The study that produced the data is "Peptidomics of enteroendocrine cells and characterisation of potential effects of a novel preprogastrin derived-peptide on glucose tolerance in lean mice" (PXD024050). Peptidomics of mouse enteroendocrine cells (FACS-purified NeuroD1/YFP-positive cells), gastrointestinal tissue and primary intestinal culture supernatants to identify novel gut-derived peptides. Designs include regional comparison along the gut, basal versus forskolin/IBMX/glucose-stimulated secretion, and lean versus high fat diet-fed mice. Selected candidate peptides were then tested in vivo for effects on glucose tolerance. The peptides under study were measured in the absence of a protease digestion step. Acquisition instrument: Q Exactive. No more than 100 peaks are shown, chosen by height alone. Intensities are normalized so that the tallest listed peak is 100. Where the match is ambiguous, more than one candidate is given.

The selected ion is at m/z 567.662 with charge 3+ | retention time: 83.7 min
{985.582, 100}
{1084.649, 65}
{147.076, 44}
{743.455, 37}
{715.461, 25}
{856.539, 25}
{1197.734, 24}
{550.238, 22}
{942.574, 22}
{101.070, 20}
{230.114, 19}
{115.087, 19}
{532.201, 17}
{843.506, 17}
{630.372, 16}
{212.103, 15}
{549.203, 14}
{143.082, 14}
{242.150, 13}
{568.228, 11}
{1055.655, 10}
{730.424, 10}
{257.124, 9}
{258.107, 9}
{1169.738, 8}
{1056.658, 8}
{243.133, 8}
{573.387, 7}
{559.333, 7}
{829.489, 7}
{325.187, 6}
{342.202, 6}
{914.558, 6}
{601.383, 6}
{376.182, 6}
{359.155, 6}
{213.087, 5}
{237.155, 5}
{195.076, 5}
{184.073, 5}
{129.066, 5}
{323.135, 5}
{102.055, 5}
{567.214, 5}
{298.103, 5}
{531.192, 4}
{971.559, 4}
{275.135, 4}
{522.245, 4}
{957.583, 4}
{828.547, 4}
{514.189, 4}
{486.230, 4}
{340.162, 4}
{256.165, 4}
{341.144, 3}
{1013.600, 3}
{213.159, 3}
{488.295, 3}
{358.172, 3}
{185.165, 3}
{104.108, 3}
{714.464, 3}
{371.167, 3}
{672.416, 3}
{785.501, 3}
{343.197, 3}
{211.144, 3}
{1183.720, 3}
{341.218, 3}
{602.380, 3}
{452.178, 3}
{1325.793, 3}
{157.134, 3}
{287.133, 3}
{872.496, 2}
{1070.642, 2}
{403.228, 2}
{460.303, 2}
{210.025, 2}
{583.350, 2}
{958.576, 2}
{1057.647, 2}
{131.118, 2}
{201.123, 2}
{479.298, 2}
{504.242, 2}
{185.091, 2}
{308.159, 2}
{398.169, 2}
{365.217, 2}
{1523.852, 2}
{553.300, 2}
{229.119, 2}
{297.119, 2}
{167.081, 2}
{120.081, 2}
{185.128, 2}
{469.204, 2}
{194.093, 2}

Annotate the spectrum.
- 147.076: y2
- 275.135: y3
- 376.182: y4
- 504.242: y5
- 143.082: b2
- 256.165: b3
- 559.333: b5
- 630.372: b6
- 743.455: b7
- 856.539: b8
- 985.582: b9
- 1084.649: b10
- 1197.734: b11
- 1325.793: b12
- 129.066: y2-H2O
- 257.124: y3-H2O
- 258.107: y3-NH3
- 358.172: y4-H2O
- 359.155: y4-NH3
- 486.230: y5-H2O
- 115.087: a2
- 602.380: a6
- 715.461: a7
- 828.547: a8
- 957.583: a9
- 1056.658: a10
- 1169.738: a11
- 157.134: internal-AI-CO
- 185.128: internal-AI
- 185.165: internal-VL-CO
- 201.123: internal-EV-CO
- 212.103: internal-QT-H2O
- 213.159: internal-VL
- 229.119: internal-EV
- 230.114: internal-QT
- 242.150: internal-LQ
- 243.133: internal-LE
- 287.133: internal-TQG
- 325.187: internal-LQT-H2O
- 341.218: internal-VLQ
- 342.202: internal-LEV
- 343.197: internal-LQT
- 488.295: internal-AIFR
- 101.070: immonium Q
- 102.055: immonium E
- 120.081: immonium F

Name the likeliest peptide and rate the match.
1. AAIFRAILEVLQTQGA - 0.99

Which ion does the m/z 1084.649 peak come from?
Ion b10 is the peak at m/z 1084.649: the first 10 residues (AAIFRAILEV), charge 1+.

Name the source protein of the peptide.
Triokinase/FMN cyclase (Tkfc, Q8VC30), residues 563 to 578.

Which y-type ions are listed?
y2, y3, y4 and y5.